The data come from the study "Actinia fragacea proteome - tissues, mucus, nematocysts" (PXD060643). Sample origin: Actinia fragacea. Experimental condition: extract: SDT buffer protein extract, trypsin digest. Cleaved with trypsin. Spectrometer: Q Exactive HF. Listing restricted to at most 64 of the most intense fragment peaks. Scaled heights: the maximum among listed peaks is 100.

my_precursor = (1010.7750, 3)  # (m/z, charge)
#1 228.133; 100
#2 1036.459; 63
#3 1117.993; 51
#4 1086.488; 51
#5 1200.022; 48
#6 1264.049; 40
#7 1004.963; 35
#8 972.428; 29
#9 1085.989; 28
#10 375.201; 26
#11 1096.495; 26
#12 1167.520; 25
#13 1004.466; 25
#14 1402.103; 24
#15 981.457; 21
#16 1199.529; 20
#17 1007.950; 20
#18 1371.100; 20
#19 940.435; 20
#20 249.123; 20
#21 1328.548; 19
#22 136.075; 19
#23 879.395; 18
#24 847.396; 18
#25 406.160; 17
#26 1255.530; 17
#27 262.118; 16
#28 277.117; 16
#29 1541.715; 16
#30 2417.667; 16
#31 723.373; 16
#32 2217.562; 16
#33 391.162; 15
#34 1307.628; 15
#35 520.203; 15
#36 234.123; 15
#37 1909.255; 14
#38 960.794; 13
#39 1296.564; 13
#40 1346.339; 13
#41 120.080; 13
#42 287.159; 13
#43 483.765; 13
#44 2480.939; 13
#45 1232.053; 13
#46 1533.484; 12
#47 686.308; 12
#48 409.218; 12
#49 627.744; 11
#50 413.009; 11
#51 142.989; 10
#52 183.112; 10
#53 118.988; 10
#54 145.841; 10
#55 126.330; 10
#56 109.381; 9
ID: INFEEYYGAGESEGIM[+15.9949]KDEESLNSFR
Conf.: 90%
Elemental formula: C131H192N32O49S; Monoisotopic mass: 3029.3237 Da; Error: -6.8 ppm; Share of listed intensity explained: 80%; Bond coverage: 15 of 25; Stretches of unproven order: I1-N2, G10-E11, S12-E13, G14-I15, M16-K17, S21-N23, S24-R26
Assignments: 120.08 [imm(F)]; 136.08 [imm(Y)]; 228.13 [b2]; 234.12 [int(NF-CO)]; 249.12 [int(FE-CO)]; 262.12 [int(NF)]; 277.12 [int(FE)]; 375.20 [b3]; 391.16 [int(NFE)]; 406.16 [int(FEE)]; 409.22 [y3]; 520.20 [int(NFEE)]; 686.31 [y11(2+)]; 723.37 [y6]; 847.40 [y15-CH4SO(2+)]; 879.40 [y15(2+)]; 940.44 [y17-CH4SO(2+)]; 972.43 [y17(2+)]; 981.46 [y8]; 1004.47 [y19-CH4SO(2+)]; 1004.96 [y19-CH4SO(2+)+i]; 1007.95 [y18(2+)]; 1036.46 [y19(2+)]; 1085.99 [y20-CH4SO(2+)]; 1086.49 [y20-CH4SO(2+)+i]; 1096.50 [y9]; 1117.99 [y20(2+)]; 1167.52 [y21-CH4SO(2+)]; 1199.53 [y21(2+)]; 1200.02 [y21(2+)+i]; 1232.05 [y22-CH4SO(2+)]; 1255.53 [b11-H2O]; 1264.05 [y22(2+)]; 1296.56 [y23-CH4SO(2+)]; 1328.55 [y23(2+)]; 1402.10 [y24(2+)]; 1541.72 [y13]